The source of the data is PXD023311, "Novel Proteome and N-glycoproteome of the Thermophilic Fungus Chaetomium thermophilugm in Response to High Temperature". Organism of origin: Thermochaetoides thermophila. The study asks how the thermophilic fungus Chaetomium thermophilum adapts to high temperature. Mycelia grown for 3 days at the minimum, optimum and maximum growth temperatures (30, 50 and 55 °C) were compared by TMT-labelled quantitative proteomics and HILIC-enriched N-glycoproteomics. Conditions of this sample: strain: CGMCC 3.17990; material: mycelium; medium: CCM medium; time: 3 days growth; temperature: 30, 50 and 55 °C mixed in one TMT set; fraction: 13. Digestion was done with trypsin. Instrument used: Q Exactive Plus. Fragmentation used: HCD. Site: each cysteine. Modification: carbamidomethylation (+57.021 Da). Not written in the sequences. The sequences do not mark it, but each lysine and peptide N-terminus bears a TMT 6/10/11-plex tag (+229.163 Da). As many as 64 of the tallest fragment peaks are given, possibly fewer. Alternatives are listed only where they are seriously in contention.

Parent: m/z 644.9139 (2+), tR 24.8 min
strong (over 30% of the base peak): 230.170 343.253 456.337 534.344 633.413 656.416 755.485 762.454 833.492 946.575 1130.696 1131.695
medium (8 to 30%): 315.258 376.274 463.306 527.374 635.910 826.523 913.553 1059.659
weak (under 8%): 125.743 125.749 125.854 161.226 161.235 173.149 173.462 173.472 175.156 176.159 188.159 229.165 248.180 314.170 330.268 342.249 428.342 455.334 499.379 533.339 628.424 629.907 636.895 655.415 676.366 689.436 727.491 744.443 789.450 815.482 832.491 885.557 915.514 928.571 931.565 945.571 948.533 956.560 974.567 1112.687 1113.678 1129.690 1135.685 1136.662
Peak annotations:
376.274 → y1 +K
463.306 → y2 +S
534.344 → y3 +A
633.413 → y4 +V
762.454 → y5 +E
833.492 → y6 +A
946.575 → y7 +L
343.253 → b1 +L
456.337 → b2 +L
527.374 → b3 +A
656.416 → b4 +E
755.485 → b5 +V
826.523 → b6 +A
913.553 → b7 +S
744.443 → y5-H2O
815.482 → y6-H2O
928.571 → y7-H2O
315.258 → a1
428.342 → a2
499.379 → a3
628.424 → a4
727.491 → a5
885.557 → a7
635.910 → p-H2O^2
314.170 → internal-LAE
230.170 → tag ion
Best candidate: LLAEVASK - 99%
Molecular formula: C53[13C]8H107N11[15N]2O16 | Theoretical neutral mass: 1287.8168 Da | Precursor mass error: -2.7 ppm | Explained intensity: 72% | Bond coverage: 7 of 7 | From protein: Mitochondrial heat shock protein 60-like protein (CTHT_0006080, G0RYB3) | Residues: 99-106 | Taxon: Chaetomium thermophilum | Neutral mass: 1287.813 Da